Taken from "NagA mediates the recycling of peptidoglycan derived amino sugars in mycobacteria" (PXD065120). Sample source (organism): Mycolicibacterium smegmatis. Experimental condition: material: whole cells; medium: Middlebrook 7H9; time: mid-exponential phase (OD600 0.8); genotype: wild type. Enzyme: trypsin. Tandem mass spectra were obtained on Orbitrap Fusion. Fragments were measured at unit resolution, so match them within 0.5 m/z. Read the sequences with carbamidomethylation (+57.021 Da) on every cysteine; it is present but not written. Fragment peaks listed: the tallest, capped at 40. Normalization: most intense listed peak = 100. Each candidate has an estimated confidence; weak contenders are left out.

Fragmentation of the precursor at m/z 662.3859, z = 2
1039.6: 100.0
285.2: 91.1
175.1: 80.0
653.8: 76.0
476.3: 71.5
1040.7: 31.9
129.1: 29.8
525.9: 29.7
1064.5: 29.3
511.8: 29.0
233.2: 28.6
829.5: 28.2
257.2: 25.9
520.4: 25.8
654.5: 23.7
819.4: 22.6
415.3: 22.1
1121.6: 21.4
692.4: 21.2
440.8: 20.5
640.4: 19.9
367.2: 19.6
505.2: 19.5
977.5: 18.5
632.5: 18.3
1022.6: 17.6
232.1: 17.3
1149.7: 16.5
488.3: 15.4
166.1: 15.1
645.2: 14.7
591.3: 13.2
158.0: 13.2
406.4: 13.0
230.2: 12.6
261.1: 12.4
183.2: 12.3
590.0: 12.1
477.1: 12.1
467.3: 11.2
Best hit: AGRPIHTFAVVR (confidence 99%)
Mass error: +0.1 ppm; Explained intensity: 69%; Bonds covered: 9 of 11; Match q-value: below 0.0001; From protein: Siderophore-interacting protein (MSMEI_2452, I7FBN4); Protein positions: 2-13; Order taken from the database: A1-G2, P4-I5
Assignments: b2 = 129.1; y1-NH3 = 158.0; y1 = 175.1; a3 or y2-NH3 = 257.2; b3 = 285.2; b7++ = 367.2; y7++ = 415.3; b8++ = 440.8; a5 or b9-H2O++ = 467.3; b9++ = 476.3; y9++ = 520.4; b10++ = 525.9; y5 = 591.3; b6 = 632.5; precursor-H2O++ = 653.8; y6 = 692.4; y7 = 829.5; y9-NH3 or a10 = 1022.6; y9 = 1039.6; y9 M+1 = 1040.7; b11 = 1149.7